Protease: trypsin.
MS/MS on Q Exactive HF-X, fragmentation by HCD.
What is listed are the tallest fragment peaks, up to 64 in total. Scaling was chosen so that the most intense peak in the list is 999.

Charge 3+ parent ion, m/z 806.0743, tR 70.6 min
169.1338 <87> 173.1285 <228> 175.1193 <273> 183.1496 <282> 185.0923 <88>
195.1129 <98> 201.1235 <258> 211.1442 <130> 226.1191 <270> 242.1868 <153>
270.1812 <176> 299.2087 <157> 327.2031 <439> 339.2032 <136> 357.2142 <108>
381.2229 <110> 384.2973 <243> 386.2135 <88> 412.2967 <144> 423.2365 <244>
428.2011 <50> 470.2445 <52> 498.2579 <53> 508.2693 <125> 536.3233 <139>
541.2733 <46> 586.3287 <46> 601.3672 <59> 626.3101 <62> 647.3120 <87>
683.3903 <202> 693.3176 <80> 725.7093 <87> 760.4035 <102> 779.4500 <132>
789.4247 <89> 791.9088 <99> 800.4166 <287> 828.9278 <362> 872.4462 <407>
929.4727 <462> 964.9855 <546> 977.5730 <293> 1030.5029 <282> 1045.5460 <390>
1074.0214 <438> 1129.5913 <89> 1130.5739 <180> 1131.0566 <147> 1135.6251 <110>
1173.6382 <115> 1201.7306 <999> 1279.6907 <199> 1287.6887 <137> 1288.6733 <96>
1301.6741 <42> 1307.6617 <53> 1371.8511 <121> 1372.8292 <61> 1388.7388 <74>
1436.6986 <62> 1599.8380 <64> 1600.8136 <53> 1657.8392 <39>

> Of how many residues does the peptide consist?
Residues: 22.

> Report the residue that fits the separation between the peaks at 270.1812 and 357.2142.
The gap is 87.0330, which matches serine (S), residue mass 87.0320.

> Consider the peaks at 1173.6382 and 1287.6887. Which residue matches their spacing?
Difference 114.0505, in line with asparagine (N) (residue mass 114.0429).

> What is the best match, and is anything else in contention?
GVLSMANSGPNTNKSQFFITFR [99%]

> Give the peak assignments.
175.1193 [y1 +R], 423.2365 [y3 +TF], 536.3233 [y4 +I], 683.3903 [y5 +F], 1045.5460 [y8 +SQF], 1173.6382 [y9 +K], 1287.6887 [y10 +N], 1388.7388 [y11 +T], 1599.8380 [y13 +PN], 800.4166 [y13(2+)], 828.9278 [y14(2+) +G], 872.4462 [y15(2+) +S], 929.4727 [y16(2+) +N], 964.9855 [y17(2+) +A], 1030.5029 [y18(2+) +M], 1074.0214 [y19(2+) +S], 1130.5739 [y20(2+) +L], 270.1812 [b3 +GVL], 357.2142 [b4 +S], 791.9088 [y13-NH3(2+)], 339.2032 [b4-H2O], 470.2445 [b5-H2O], 541.2733 [b6-H2O], 242.1868 [a3], 173.1285 [LS-CO internal], 201.1235 [LS internal]

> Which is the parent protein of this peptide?
RING-type E3 ubiquitin-protein ligase PPIL2 (Ppil2, Q9D787), residues 364 to 385.